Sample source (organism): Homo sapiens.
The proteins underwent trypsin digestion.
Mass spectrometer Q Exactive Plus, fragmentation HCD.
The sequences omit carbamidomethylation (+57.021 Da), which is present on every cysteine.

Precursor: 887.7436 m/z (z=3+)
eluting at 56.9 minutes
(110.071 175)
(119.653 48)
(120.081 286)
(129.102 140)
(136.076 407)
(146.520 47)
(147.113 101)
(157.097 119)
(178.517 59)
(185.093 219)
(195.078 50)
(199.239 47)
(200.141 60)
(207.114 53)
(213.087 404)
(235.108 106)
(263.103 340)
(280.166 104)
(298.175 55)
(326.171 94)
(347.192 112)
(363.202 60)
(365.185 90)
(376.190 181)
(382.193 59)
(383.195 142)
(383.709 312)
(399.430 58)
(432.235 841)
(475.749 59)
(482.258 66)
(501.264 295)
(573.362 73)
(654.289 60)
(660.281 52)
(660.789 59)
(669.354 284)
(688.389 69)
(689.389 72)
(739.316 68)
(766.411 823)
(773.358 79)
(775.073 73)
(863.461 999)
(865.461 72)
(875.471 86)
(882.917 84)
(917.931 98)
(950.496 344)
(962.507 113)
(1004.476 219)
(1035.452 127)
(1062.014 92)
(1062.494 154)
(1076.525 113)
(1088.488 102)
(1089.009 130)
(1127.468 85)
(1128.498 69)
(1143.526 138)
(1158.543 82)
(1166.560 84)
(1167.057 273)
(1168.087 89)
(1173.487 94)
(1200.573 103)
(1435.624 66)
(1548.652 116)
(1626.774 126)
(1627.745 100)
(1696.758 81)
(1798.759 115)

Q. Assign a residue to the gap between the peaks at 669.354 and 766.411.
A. The gap comes to 97.057. The residue that fits is proline (P), residue mass 97.053.

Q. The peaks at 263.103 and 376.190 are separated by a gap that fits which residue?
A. The difference is 113.087, which corresponds to leucine or isoleucine (L/I), residue mass 113.084.

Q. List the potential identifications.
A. FDIYDPFHPTDEAYSPPPAPEQK
Probability correct: 99%
Other contenders: -

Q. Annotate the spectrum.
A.
H immonium 110.07
F immonium 120.08
y1-18 129.10
Y immonium 136.08
y1 147.11
internal-SP-28 157.10
internal-SP 185.09
internal-DP 213.09
a2 235.11
b2 263.10
y6-18^2 326.17
internal-PPPA 363.20
b3 376.19
y7^2 383.71
y8^2 432.24
y9^2 475.75
y4 501.26
b5 654.29
y6 669.35
b12^2 739.32
y7 766.41
y8 863.46
y9 950.50
y18^2 1004.48
b8 1035.45
y20^2 1143.53
b13 1548.65
y15 1626.77
b15 1798.76

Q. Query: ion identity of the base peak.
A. What appears at m/z 863.461 is y8, namely the last 8 residues (PPPAPEQK), charge 1+.

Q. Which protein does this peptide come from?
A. Splicing factor, arginine/serine-rich 19 (SCAF1, Q9H7N4), residues 225 to 247.

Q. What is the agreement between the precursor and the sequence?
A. The calculated value is m/z 887.7430, and the resulting error is +0.7 ppm.